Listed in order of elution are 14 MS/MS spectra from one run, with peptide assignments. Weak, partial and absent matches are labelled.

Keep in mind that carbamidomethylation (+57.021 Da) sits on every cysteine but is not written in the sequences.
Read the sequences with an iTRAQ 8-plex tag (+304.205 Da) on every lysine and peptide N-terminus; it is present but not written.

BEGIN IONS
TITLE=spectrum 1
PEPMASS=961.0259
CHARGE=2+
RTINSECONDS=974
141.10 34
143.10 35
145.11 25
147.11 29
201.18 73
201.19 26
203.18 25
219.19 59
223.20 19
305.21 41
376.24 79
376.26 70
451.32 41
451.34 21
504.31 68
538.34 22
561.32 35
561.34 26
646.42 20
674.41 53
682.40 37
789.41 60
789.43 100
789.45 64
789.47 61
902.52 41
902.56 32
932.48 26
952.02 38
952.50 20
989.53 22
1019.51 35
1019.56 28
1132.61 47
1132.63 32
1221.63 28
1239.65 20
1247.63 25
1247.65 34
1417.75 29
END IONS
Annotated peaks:
451.32 → y1+ +K
538.34 → y2+ +S
682.40 → y4+ +GS
932.48 → y6+ +SY
1132.61 → y8+ +LS
1247.65 → y9+ +D
1417.75 → y11+ +GI
376.26 → b1+ +A
504.31 → b2+ +Q
561.34 → b3+ +G
674.41 → b4+ +I
789.45 → b5+ +D
902.52 → b6+ +L
1239.65 → b9+ +SSY
1221.63 → b9-H2O+
646.42 → a4+
952.02 → parent-H2O++
952.50 → parent-NH3++
305.21 → whole tag
Peptide: AQGIDLSSYGSSK, 0.99

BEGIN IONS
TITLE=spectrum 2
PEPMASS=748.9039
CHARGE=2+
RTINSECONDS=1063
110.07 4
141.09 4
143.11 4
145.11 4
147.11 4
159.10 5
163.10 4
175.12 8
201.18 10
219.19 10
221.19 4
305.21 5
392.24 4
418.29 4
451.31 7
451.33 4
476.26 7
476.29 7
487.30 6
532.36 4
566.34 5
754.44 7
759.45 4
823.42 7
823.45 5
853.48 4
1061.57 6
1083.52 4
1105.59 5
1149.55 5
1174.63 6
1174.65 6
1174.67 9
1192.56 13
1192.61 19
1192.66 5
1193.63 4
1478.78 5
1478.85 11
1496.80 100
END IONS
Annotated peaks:
175.12 → y1+ +R
392.24 → b1+ +S
1496.80 → parent+
305.21 → whole tag
Peptide: SATGVGVMLSDR, 0.60; or anything else, 0.40

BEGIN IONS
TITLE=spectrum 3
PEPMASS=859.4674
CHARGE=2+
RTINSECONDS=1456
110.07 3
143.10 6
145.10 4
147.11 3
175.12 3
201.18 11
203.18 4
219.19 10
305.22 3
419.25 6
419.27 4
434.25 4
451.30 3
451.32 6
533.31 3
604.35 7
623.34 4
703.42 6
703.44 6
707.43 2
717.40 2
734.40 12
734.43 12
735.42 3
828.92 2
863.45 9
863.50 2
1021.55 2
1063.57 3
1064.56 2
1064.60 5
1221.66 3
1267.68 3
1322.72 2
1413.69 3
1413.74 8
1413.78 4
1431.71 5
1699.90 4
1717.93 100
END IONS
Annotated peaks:
451.32 → y1+ +K
419.25 → b1+ +N
623.34 → b3+ +FG
1717.93 → parent+
Peptide: NFGWELSEK, 0.90

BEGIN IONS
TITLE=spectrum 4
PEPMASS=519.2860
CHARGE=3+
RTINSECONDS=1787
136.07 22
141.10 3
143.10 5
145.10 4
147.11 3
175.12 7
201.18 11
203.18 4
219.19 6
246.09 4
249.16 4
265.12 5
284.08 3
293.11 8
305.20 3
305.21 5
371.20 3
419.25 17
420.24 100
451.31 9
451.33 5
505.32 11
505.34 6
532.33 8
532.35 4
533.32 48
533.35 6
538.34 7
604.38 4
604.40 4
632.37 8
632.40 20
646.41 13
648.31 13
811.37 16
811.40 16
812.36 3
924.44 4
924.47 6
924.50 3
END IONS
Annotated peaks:
175.12 → y1+ +R
648.31 → y5+
811.37 → y6+ +Y
924.47 → y7+ +I
420.24 → b1+ +D
533.32 → b2+ +L
632.40 → b3+ +V
371.20 → y3-NH3+
604.40 → a3+
246.09 → int(MN)
265.12 → int(YE-CO)
293.11 → int(YE)
136.07 → immonium Y
Peptide: DLVIYEMNVR, 0.99

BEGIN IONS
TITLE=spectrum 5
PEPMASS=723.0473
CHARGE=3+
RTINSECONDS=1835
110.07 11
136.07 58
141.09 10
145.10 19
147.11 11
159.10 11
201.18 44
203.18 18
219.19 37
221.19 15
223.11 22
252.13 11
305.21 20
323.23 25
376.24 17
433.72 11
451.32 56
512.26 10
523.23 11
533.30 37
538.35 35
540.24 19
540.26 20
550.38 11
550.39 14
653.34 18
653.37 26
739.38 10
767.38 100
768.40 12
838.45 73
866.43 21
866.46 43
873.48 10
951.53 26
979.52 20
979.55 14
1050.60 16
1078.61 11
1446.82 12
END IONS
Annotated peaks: nothing assigned
Peptide: unassigned

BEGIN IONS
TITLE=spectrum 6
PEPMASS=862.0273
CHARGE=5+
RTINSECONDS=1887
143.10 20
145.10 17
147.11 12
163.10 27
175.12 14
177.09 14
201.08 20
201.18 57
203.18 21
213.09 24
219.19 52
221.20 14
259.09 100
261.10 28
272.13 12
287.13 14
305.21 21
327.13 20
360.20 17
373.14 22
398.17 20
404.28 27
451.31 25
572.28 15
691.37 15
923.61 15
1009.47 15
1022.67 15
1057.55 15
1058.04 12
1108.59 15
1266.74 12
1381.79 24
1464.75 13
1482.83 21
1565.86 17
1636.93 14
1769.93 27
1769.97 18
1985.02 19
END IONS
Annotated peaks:
177.09 → y2+ +TG
404.28 → b1+ +V
923.61 → b3+ +SK
1022.67 → b4+ +V
1266.74 → b6+ +ED
1381.79 → b7+ +D
1482.83 → b8+ +T
1769.93 → b11+ +TAD
1985.02 → b13+ +TN
1057.55 → b14++ +E
1464.75 → b22++
287.13 → y3-H2O+
1565.86 → b9-H2O+
1636.93 → b10-H2O+
327.13 → int(PDN)
305.21 → whole tag
Peptide: VSKVEDDTTADTNEAIEAAEETDKEPDNAQTG, 0.90

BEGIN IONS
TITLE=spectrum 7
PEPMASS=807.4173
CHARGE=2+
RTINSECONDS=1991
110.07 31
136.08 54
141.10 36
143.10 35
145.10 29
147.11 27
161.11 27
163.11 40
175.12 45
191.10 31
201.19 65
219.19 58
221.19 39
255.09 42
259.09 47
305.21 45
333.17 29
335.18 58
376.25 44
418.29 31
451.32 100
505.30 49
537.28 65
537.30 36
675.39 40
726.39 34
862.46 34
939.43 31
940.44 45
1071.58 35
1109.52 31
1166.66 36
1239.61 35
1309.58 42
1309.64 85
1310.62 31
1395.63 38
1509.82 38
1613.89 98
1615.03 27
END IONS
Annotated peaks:
175.12 → y1+ +R
537.28 → y4+ +FSQ
939.43 → y7+ +WTD
1109.52 → y9+ +AV
376.25 → b1+ +A
505.30 → b2+ +E
675.39 → b4+ +AV
305.21 → whole tag
Peptide: AEAVWTDFSQR, 0.99

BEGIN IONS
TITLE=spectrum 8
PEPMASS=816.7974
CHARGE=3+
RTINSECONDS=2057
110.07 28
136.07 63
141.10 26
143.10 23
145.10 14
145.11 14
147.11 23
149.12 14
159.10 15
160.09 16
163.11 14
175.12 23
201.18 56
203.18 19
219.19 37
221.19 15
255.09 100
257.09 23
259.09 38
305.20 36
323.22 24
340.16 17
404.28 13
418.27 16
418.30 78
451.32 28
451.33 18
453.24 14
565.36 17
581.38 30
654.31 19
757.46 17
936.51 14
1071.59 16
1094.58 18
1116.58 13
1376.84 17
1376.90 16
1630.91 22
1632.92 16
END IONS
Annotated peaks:
451.32 → y1+ +K
565.36 → y2+ +N
936.51 → y5+ +YAH
1094.58 → y7+ +SA
418.30 → b1+ +I
757.46 → b6+
1071.59 → b9+ +LSN
340.16 → int(PGGGA)
453.24 → int(PGGGAL)
110.07 → immonium H
136.07 → immonium Y
Peptide: IPGGGALSNIVASAYAHNK, 0.90

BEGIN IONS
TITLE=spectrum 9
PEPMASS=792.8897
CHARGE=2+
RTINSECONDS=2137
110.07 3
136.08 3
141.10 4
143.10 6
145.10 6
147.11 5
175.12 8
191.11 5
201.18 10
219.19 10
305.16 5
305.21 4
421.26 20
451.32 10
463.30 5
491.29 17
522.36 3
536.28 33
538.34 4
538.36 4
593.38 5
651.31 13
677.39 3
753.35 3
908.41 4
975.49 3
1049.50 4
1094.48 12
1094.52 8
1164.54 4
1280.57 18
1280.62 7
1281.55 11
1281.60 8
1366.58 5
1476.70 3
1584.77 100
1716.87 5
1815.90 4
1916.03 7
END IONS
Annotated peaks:
175.12 → y1+ +R
1094.48 → y9+
491.29 → b1+ +W
651.31 → b2+ +C
305.16 → y2-NH3+
463.30 → a1+
1584.77 → parent+
305.21 → whole tag
Peptide: WCCGPANLFR, 0.90

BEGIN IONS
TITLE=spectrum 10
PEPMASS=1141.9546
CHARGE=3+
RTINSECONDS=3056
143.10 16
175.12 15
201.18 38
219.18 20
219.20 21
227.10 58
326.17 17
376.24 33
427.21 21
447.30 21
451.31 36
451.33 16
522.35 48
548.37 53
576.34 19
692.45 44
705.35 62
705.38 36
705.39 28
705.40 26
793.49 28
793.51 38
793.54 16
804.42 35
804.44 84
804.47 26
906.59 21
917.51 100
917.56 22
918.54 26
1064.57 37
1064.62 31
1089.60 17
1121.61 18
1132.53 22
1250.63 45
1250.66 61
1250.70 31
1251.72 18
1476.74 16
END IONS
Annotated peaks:
451.31 → y1+ +K
522.35 → y2+ +A
793.51 → y5+ +TGL
906.59 → y6+ +I
376.24 → b1+ +A
576.34 → b3+ +AE
705.38 → b4+ +E
804.44 → b5+ +V
917.51 → b6+ +I
1121.61 → b8+ +FG
1250.66 → b9+ +E
1476.74 → b11+ +PE
326.17 → int(PEV)
Peptide: AAEEVIFGEPEVTTGAAGDLQQITGLAK, 0.90

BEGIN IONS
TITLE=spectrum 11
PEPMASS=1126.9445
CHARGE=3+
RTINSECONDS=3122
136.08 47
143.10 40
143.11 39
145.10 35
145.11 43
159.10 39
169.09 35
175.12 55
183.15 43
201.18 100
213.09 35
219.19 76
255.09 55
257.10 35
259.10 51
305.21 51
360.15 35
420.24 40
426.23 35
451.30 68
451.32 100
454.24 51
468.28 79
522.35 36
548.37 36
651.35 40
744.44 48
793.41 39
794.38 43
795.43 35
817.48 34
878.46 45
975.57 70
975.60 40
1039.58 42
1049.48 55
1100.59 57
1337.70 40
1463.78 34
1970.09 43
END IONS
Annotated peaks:
451.32 → y1+ +K
522.35 → y2+ +A
975.57 → y6+
468.28 → b1+ +Y
878.46 → b12++
1970.09 → b14+ +TL
1100.59 → b16-H2O++
136.08 → immonium Y
Peptide: YYLLTNRPEVSDTLFTWPDLQAK, 0.75; or anything else, 0.25

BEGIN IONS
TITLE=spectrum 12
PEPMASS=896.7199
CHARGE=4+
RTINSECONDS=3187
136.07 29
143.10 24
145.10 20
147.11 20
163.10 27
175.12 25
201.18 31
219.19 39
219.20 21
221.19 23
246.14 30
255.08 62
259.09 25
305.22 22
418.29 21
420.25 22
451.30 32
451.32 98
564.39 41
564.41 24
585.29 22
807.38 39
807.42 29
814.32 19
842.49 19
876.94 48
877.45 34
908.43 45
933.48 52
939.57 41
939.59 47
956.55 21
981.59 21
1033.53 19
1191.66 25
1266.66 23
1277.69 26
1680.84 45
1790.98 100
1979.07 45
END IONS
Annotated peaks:
451.32 → y1+ +K
564.41 → y2+ +L
842.49 → y4+ +DY
956.55 → y5+ +N
1277.69 → y8+ +SSF
939.57 → b3+ +SKD
1680.84 → b10+
136.07 → immonium Y
305.22 → whole tag
Peptide: SKDPNDGTEQALLSELSSFNDYLK, 0.90

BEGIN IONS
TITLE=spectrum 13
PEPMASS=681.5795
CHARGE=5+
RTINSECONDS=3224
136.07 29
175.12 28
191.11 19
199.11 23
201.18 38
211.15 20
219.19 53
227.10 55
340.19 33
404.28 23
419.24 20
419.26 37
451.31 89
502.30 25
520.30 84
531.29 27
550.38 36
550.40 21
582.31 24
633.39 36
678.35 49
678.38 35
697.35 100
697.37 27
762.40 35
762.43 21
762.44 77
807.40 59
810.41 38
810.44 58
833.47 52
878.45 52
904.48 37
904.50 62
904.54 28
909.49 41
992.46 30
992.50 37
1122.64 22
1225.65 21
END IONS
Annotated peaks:
451.31 → y1+ +K
550.38 → y2+ +V
419.26 → b1+ +N
582.31 → b2+ +Y
697.35 → b3+ +D
810.44 → b4+ +I
909.49 → b5+ +V
340.19 → int(EPL)
136.07 → immonium Y
Peptide: NYDIVVNIQGDEPLIEPEIIDGIVK, 0.90
Likely co-fragmented peptide: NTLEAAFNAEFNEIR, 3+, precursor 681.69. Ions: y1+ 175.12, b2+ 520.30, y4+ 531.29, b3+ 633.39, b4+ 762.43, b6+ 904.50

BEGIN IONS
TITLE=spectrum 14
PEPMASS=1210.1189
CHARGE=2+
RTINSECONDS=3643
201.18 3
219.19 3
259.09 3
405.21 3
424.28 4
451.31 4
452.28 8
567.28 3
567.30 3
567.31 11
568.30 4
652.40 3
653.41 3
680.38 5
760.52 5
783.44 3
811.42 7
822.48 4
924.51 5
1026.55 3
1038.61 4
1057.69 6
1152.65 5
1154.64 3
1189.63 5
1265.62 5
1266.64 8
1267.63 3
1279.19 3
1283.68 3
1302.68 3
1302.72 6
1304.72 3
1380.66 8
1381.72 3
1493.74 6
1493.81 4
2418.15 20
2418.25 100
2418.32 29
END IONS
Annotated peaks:
1267.63 → y12+
452.28 → b1+ +F
567.31 → b2+ +D
680.38 → b3+ +L
811.42 → b4+ +M
924.51 → b5+ +L
424.28 → a1+
652.40 → a3+
783.44 → a4+
Peptide: FDLMLLDM[Oxidation]GSEGQVAGLFR, 0.90

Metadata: The analysed material came from Arachis hypogaea. Sample details: run type: fraction series; material: shell; extract: high-pH reversed-phase peptide fraction; itraq channels: mixed treatment conditions. Digestion protease: trypsin. The experiment used TripleTOF 5600 as its mass spectrometer.